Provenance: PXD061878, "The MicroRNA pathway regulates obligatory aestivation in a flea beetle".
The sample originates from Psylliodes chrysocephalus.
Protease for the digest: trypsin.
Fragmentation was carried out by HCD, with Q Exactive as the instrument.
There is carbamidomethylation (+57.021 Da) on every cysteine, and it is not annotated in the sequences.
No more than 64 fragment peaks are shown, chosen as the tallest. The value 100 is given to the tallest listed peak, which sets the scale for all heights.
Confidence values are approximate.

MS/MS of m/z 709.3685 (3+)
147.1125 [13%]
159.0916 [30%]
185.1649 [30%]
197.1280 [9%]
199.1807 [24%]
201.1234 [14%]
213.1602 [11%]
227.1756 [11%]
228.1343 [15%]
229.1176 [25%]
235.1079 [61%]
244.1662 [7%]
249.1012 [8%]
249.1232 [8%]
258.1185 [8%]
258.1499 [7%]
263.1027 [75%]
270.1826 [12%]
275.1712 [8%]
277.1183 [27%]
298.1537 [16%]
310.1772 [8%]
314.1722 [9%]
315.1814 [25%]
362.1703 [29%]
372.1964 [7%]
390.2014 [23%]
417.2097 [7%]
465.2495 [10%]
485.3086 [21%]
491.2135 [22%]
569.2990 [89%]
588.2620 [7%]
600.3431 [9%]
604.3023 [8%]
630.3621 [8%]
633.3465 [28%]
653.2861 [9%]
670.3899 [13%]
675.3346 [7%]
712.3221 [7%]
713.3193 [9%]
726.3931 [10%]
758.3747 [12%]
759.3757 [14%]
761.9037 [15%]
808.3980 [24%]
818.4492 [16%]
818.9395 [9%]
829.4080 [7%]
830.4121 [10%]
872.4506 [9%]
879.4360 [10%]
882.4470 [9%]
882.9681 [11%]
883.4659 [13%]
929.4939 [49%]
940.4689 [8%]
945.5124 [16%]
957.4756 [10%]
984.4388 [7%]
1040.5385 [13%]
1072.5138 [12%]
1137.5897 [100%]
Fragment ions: 147.1125 [y1] | 275.1712 [y2] | 485.3086 [y4] | 670.3899 [y7] | 872.4506 [y9] | 1040.5385 [y11] | 1137.5897 [y12] | 569.2990 [y12^2] | 633.3465 [y13^2] | 726.3931 [y14^2] | 761.9037 [y15^2] | 818.4492 [y16^2] | 882.9681 [y17^2] | 263.1027 [b2] | 362.1703 [b3] | 491.2135 [b4] | 604.3023 [b5] | 675.3346 [b6] | 235.1079 [a2] | 201.1234 [int(VE-28)] | 229.1176 [int(VE)] | 314.1722 [int(ELA)] | 315.1814 [int(WK)] | 159.0916 [imm W] | 883.4659 [y17^2 iso1]
Likeliest peptide: DFVELAWKPPASDGGAPIQK
Conf.: 75%
Also possible: anything else, 25%